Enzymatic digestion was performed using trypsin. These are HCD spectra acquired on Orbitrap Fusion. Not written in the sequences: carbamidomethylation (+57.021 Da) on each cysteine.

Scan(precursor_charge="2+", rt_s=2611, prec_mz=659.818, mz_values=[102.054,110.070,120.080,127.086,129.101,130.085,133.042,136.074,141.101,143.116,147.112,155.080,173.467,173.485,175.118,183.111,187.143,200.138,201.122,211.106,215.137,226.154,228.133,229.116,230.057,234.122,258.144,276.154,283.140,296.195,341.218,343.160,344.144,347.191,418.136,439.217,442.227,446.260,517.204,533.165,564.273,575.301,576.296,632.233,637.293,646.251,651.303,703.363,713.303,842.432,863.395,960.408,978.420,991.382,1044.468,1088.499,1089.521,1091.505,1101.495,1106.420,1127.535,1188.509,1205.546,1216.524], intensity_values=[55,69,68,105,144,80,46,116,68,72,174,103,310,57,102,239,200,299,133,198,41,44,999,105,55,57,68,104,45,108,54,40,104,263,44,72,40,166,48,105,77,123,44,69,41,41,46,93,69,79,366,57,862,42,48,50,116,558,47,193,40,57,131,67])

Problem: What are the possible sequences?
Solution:
* LNIDCQEVAEK (confidence 99%)

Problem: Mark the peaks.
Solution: 102.054 -> imm E; 129.101 -> y1-H2O+; 130.085 -> y1-NH3+; 133.042 -> imm C(cam); 147.112 -> y1+; 200.138 -> a2+; 201.122 -> internal-ID-CO; 211.106 -> b2-NH3+; 228.133 -> b2+; 229.116 -> internal-ID; 258.144 -> y2-H2O+; 276.154 -> y2+; 341.218 -> b3+; 343.160 -> internal-NID; 347.191 -> y3+; 418.136 -> internal-CQE; 439.217 -> b4-NH3+; 446.260 -> y4+; 517.204 -> internal-IDCQ; 533.165 -> internal-DCQE; 575.301 -> y5+; 651.303 -> precursor-NH3++; 703.363 -> y6+; 863.395 -> y7+; 960.408 -> y8-H2O+; 978.420 -> y8+; 1091.505 -> y9+; 1188.509 -> y10-NH3+; 1205.546 -> y10+